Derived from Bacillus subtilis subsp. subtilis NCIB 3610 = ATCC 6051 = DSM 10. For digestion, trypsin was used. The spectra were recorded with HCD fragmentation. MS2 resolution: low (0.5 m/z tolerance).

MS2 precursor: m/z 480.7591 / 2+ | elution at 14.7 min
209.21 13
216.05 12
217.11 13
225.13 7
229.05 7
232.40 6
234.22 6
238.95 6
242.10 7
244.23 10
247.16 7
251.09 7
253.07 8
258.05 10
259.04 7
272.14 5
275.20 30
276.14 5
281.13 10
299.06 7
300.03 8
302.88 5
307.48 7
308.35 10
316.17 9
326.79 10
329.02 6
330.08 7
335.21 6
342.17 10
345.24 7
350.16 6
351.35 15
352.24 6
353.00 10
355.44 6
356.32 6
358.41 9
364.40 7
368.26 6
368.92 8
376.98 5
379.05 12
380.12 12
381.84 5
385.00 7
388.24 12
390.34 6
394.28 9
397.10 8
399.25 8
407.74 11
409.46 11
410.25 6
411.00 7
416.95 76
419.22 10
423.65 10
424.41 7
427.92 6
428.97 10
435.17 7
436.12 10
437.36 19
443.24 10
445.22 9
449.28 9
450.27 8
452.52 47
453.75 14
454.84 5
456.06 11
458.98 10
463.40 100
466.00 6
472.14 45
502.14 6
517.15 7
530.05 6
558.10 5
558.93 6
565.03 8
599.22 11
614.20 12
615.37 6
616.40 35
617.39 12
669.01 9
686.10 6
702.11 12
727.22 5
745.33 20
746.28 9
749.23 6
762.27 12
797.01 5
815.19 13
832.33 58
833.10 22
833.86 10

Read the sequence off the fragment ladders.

With a charge of 2+, the precursor at m/z 480.7591 amounts to 959.504 Da as a neutral molecule.

y series, read from the C-terminus, starting from water plus a proton (19.018):
y2 275.20: +256.18 = a gap consistent with K/Q + K/Q
y3 388.24: +113.04 = L/I
y5 616.40: +228.16 = a gap (could be D + L/I, or E + V, or M + P, or N + N, in either order)
y6 745.33: +128.93 = E
y7 832.33: +87.00 = S
MH+ minus the last y ion: 128.18 = a gap (could be K/Q, or A + G, in either order)

Starting from a proton (1.007), the b series reads from the N-terminus:
b 216.05: +215.04 = a gap (could be K/Q + S, or N + T, in either order)
b 345.24: +129.19 = E

Combined: (128.18 Da)SE(228.16 Da)L(256.18 Da). These steps give only the mass of each gap. Mass does not tell L from I, so L stands for either.

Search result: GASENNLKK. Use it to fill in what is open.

128.18 Da is GA, whose residues add up to 128.059.
228.16 Da is NN, whose residues add up to 228.086.
256.18 Da is KK, whose residues add up to 256.190.
The peptide's calculated mass is 959.504 Da.

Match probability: 0.99
Marked peaks: 416.95 is y7++, 832.33 is y7, 452.52 is y8++, 472.14 is precursor-H2O++, 616.40 is y5, 275.20 is y2, 745.33 is y6, 617.39 is y5 isotope, 216.05 is b3, 388.24 is y3, 746.28 is y6 isotope, 345.24 is b4